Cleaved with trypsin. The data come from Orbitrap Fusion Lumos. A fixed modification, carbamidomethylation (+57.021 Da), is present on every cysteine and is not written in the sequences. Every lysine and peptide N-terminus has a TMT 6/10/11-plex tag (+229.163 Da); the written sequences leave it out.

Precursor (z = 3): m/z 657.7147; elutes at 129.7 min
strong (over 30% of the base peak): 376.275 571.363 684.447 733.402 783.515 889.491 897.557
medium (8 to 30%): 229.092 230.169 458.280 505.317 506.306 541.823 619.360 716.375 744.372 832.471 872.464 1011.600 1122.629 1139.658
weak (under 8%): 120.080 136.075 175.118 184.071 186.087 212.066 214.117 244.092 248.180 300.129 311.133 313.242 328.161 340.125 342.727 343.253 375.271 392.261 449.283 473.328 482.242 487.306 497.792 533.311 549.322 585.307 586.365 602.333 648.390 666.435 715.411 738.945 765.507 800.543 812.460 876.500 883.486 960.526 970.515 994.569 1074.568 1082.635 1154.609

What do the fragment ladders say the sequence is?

Given a precursor m/z of 657.7147 and a charge of 3+, the neutral mass equals 1970.122 Da.

y series, read from the C-terminus, beginning at water plus a proton (19.018):
y1 376.275: +357.257 = K(+229.16)
y2 505.317: +129.042 = E
y3 619.360: +114.043 = N
y4 733.402: +114.042 = N
y5 832.471: +99.069 = V
y6 889.491: +57.020 = G
y7 960.526: +71.035 = A
y8 1074.568: +114.042 = N
Beyond the last y ion, up to the whole peptide (MH+): 896.56 = unidentified residues

b ladder, read from the N-terminal end, beginning with a proton (1.007):
b1 343.253: +342.246 = L/I with the terminal +229.16
b2 458.280: +115.027 = D
b3 571.363: +113.083 = L/I
b4 684.447: +113.084 = L/I
b5 783.515: +99.068 = V
b6 897.557: +114.042 = N
b7 1011.600: +114.043 = N
b8 1082.635: +71.035 = A
b9 1139.658: +57.023 = G

LDILVNNAGVNNEK, calculated mass 1970.120 Da, is the peptide that was matched. The steps do not tell L from I, so the letters chosen there are not shown by the ladders.

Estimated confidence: confident, 99%
Interpreted peaks:
mz,ion
376.28,y1
505.32,y2
619.36,y3
733.40,y4
832.47,y5
889.49,y6
960.53,y7
1074.57,y8
343.25,b1
458.28,b2
571.36,b3
684.45,b4
783.52,b5
897.56,b6
1011.60,b7
1082.64,b8
1139.66,b9
487.31,y2-H2O
602.33,y3-NH3
716.38,y4-NH3
872.46,y6-NH3
666.44,b4-H2O
765.51,b5-H2O
994.57,b7-NH3
1122.63,b9-NH3
186.09,internal NA
214.12,internal VN
229.09,internal NN
244.09,internal NE
300.13,internal NNA
328.16,internal VNN
230.17,cleaved tag